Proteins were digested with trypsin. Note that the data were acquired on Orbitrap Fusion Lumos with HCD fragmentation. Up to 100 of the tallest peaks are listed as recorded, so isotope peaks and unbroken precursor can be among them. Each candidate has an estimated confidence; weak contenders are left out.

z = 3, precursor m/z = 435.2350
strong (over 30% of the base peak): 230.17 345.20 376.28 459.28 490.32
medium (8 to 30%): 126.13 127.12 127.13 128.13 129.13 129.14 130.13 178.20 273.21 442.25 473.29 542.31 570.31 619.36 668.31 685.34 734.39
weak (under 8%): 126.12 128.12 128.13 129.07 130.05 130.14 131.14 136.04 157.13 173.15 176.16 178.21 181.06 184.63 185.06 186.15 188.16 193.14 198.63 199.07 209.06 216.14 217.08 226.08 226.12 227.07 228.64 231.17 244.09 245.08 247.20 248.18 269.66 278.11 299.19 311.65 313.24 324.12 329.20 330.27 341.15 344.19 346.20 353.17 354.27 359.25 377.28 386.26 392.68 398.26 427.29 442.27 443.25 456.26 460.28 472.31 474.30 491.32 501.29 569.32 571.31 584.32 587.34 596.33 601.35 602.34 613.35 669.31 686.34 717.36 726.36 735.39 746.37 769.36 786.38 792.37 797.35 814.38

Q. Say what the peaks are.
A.
m/z 376.28: y1+ +K[TMT6plex]
m/z 490.32: y2+ +N
m/z 619.36: y3+ +E
m/z 734.39: y4+ +D
m/z 345.20: b1+ +[TMT6plex]-D
m/z 442.25: b2+ +P
m/z 570.31: b3+ +Q
m/z 685.34: b4+ +D
m/z 814.38: b5+ +E
m/z 359.25: y1-NH3+
m/z 472.31: y2-H2O+
m/z 473.29: y2-NH3+
m/z 601.35: y3-H2O+
m/z 602.34: y3-NH3+
m/z 717.36: y4-NH3+
m/z 668.31: b4-NH3+
m/z 797.35: b5-NH3+
m/z 542.31: a3+
m/z 786.38: a5+
m/z 217.08: int. DE-CO
m/z 226.12: int. PQ
m/z 227.07: int. DE-H2O
m/z 244.09: int. QD
m/z 245.08: int. DE
m/z 341.15: int. PQD
m/z 230.17: tag ion
m/z 126.12: tag reporter
m/z 126.13: tag reporter
m/z 127.12: tag reporter
m/z 127.13: tag reporter
m/z 128.12: tag reporter
m/z 128.13: tag reporter
m/z 128.13: tag reporter
m/z 129.13: tag reporter
m/z 129.14: tag reporter
m/z 130.13: tag reporter
m/z 130.14: tag reporter
m/z 131.14: tag reporter
m/z 231.17: tag ion iso1
m/z 346.20: b1+ iso1
m/z 377.28: y1+ iso1
m/z 443.25: b2+ iso1
m/z 474.30: y2-NH3+ iso1
m/z 491.32: y2+ iso1
m/z 571.31: b3+ iso1
m/z 669.31: b4-NH3+ iso1
m/z 686.34: b4+ iso1
m/z 735.39: y4+ iso1

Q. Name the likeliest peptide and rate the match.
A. [TMT6plex]-DPQDENK[TMT6plex]
Estimated probability: 99%
Runners-up: none

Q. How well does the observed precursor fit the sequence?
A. Calculated m/z 435.2347 implies an error of +0.8 ppm.

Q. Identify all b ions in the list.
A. b1, b2, b3, b4 and b5.

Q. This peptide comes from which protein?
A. DCN1-like protein 1 (Dcun1d1, Q9QZ73), residues 74 to 80 (other genes whose proteins hold it: 3).

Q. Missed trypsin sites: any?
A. None.